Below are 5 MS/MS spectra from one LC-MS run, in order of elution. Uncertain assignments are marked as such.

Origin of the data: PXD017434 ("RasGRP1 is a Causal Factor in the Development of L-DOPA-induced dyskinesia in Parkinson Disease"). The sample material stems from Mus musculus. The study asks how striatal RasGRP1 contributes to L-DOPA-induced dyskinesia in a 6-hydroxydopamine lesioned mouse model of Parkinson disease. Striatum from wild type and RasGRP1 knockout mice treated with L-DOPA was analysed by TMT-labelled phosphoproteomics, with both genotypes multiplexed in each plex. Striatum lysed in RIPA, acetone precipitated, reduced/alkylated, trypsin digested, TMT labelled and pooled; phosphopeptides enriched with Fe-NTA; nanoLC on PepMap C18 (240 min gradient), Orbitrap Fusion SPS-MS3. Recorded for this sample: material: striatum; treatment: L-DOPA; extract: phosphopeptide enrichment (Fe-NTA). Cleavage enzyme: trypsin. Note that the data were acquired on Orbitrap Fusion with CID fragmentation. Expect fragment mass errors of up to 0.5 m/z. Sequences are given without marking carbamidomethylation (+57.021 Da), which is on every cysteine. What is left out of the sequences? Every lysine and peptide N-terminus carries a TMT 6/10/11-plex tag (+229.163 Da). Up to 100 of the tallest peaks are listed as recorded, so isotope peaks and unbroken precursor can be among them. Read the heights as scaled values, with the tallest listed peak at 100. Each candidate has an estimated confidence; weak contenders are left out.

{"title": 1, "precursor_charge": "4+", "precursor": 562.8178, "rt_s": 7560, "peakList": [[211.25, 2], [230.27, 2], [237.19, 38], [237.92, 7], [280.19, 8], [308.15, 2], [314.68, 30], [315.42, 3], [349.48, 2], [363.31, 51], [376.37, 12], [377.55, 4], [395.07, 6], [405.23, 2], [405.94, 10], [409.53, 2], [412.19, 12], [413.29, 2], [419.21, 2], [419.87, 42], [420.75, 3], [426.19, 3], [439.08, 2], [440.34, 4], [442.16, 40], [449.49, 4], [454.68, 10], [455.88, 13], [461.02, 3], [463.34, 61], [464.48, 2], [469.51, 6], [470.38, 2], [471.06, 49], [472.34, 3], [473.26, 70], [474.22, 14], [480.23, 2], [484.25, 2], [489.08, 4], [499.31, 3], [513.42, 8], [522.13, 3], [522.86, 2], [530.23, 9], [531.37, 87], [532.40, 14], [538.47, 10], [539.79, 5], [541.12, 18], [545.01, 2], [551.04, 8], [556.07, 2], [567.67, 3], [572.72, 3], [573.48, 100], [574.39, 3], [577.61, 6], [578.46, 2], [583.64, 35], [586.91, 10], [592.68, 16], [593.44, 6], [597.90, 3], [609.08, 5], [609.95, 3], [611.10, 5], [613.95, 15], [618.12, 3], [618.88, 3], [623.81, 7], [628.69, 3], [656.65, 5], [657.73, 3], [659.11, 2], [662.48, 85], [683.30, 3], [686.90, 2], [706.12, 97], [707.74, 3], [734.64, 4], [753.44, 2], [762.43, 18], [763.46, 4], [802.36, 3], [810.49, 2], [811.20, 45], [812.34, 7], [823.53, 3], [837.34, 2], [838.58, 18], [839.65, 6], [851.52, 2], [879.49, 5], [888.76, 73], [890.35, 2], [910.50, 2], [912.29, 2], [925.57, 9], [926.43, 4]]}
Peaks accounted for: 237.19 y2²⁺ | 314.68 b4²⁺ | 376.37 y1 | 377.55 y1+i | 442.16 y9³⁺ | 471.06 y10³⁺ | 473.26 y2 | 474.22 y2+i | 531.37 b3 | 532.40 b3+i | 538.47 precursor-H3PO4⁴⁺ | 573.48 y13³⁺ | 613.95 y8²⁺ | 662.48 y9²⁺ | 706.12 y10²⁺ | 734.64 b12-H3PO4²⁺ | 762.43 y11²⁺ | 811.20 y12²⁺ | 838.58 b6 | 888.76 b14²⁺ | 925.57 b7 | 926.43 b7+i
Match: TSLPPISPGRYS[Phospho]PIPK
Match probability: 80%
Also possible: TSLPPISPGRY[Phospho]SPIPK 20%
Localization is not certain.
Protein match: Disks large homolog 2 (Dlg2, Q91XM9)
Residues: 317-332
Taxon: Mus musculus
Neutral mass: 2247.242 Da

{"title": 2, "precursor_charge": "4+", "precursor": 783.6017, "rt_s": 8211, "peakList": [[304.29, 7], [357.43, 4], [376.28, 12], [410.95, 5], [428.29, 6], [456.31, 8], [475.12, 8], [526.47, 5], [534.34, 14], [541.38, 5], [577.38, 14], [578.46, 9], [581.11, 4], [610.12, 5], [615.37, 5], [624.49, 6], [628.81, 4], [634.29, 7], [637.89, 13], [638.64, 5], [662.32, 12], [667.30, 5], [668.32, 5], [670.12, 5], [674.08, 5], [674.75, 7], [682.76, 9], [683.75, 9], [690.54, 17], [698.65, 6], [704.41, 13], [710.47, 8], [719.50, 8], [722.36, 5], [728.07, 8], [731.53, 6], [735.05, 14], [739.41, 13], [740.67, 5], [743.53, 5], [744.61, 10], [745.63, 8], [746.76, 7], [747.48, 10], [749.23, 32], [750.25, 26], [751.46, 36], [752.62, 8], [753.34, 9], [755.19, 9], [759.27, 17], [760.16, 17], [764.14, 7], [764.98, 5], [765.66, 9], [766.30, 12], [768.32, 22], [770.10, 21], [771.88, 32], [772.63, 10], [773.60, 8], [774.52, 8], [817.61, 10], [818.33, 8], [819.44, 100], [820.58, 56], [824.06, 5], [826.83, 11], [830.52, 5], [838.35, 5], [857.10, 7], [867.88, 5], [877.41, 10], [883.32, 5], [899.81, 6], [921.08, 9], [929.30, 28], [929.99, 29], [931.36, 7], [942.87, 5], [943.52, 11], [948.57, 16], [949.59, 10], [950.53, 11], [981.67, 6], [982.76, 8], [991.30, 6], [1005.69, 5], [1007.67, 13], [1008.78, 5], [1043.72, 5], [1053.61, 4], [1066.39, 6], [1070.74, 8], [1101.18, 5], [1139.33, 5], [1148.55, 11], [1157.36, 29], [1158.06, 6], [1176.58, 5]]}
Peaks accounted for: 304.29 y2 | 534.34 y4 | 577.38 b3 | 662.32 y5 | 690.54 b4 | 749.23 y6 | 759.27 precursor-H3PO4⁴⁺ | 771.88 b13-H3PO4²⁺ | 819.44 b5 | 877.41 y7 | 929.30 y16²⁺ | 948.57 y8 | 949.59 y8+i | 950.53 b16-H3PO4²⁺ | 1007.67 y18²⁺ | 1043.72 b18-H3PO4²⁺ | 1157.36 y21²⁺
Match: ALYLEPSDGVS[Phospho]PTQETGEAQSQDDER
Match probability: 80%
Also possible: ALYLEPSDGVSPT[Phospho]QETGEAQSQDDER 10%; ALYLEPS[Phospho]DGVSPTQETGEAQSQDDER 5%
Localization is not certain.
Protein match: Myotubularin-related protein 5 (Sbf1, Q6ZPE2)
Residues: 696-721
Taxon: Mus musculus
Neutral mass: 3130.378 Da

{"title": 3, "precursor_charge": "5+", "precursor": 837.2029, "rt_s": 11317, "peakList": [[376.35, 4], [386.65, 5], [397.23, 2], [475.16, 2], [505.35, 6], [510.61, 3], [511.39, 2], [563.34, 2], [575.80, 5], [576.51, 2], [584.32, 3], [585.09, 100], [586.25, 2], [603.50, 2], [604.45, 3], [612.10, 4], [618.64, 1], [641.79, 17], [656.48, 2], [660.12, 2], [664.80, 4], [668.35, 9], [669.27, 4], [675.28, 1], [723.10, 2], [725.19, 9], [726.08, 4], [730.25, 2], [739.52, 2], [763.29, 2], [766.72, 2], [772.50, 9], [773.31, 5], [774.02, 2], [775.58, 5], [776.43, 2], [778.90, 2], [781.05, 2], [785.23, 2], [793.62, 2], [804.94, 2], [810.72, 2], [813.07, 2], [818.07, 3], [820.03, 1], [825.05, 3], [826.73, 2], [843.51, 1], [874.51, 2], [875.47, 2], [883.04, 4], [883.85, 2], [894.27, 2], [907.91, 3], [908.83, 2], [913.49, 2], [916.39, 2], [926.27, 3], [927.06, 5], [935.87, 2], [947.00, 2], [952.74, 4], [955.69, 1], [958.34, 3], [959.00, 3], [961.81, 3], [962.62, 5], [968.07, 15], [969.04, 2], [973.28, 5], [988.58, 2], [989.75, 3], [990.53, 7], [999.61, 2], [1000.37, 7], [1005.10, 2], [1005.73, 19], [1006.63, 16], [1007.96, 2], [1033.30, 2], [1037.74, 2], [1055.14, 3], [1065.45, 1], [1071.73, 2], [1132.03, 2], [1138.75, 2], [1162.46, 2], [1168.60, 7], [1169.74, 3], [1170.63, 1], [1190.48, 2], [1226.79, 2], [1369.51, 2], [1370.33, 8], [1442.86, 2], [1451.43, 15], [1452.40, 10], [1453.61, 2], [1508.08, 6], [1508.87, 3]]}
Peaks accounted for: 376.35 y1 | 505.35 y2 | 585.09 y9²⁺ | 604.45 y3 | 641.79 y10²⁺ | 668.35 b11²⁺ | 725.19 b12²⁺ | 739.52 b5 | 772.50 y5 | 773.31 y5+i | 989.75 b18-H3PO4²⁺ | 1055.14 b19-H3PO4²⁺ | 1168.60 y9 | 1169.74 y9+i | 1451.43 b25²⁺
Match: GHDLSPLASDILTNTSGS[Phospho]MDEGDDYLPPTTPAVEK
Match probability: 50%
Also possible: GHDLSPLASDILTNTS[Phospho]GSMDEGDDYLPPTTPAVEK 30%; GHDLSPLASDILTNT[Phospho]SGSMDEGDDYLPPTTPAVEK 5%; GHDLSPLASDILTNTSGSMDEGDDY[Phospho]LPPTTPAVEK 5%
Localization is not certain.
Protein match: Microtubule-associated protein 2 (Map2, P20357)
Residues: 722-756
Taxon: Mus musculus
Neutral mass: 4180.978 Da

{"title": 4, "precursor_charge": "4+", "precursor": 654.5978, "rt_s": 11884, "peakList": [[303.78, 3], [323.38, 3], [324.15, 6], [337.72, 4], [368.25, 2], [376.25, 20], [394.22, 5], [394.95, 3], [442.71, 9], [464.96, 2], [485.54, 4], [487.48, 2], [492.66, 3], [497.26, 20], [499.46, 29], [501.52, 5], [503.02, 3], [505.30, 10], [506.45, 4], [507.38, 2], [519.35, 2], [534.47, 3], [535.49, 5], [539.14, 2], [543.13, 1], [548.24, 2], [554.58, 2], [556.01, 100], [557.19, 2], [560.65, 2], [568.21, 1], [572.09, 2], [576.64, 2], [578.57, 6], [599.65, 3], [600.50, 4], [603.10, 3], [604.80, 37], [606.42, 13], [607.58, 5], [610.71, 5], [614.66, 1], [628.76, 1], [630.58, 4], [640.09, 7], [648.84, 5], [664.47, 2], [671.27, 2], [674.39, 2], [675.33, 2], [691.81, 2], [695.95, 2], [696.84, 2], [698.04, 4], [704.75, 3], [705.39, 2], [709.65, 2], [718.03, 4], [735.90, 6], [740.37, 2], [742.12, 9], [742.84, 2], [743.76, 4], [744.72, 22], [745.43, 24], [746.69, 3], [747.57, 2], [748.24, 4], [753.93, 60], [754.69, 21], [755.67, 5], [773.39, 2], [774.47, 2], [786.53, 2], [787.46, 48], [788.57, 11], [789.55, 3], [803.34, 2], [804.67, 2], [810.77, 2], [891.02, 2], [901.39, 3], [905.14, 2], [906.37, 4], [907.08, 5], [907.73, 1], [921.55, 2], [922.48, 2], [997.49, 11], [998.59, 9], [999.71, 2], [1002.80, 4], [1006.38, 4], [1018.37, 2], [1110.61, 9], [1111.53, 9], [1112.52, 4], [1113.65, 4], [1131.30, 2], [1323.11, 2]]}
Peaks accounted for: no ion series assigned
Match: none found
Neutral mass: 2614.362 Da

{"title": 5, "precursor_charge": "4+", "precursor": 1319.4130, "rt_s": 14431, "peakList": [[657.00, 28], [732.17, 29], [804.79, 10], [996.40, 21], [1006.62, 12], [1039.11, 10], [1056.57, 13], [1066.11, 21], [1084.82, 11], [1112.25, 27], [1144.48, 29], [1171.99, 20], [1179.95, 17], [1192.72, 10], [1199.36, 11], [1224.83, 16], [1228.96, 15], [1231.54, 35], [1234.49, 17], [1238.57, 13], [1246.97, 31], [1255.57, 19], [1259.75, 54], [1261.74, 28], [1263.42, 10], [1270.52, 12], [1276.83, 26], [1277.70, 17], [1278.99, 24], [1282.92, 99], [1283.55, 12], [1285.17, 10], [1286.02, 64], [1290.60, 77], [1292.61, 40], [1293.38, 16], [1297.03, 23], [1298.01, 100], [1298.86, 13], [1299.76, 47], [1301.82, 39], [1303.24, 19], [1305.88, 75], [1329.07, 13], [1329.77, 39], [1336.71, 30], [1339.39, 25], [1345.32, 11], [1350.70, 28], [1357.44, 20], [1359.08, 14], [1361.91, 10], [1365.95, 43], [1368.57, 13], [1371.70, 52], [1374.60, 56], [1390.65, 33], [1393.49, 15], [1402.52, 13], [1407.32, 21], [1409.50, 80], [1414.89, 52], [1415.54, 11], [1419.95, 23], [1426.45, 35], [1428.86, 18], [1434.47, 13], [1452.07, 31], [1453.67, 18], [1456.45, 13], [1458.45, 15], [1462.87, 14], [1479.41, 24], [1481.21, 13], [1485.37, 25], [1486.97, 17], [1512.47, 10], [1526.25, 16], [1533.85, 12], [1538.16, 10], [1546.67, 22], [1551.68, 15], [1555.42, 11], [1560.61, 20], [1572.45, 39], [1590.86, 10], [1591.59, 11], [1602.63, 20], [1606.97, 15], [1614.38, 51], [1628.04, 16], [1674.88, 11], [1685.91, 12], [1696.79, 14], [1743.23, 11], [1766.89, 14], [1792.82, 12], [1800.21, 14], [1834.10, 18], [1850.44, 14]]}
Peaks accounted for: no ion series assigned
Match: none found
Neutral mass: 5273.623 Da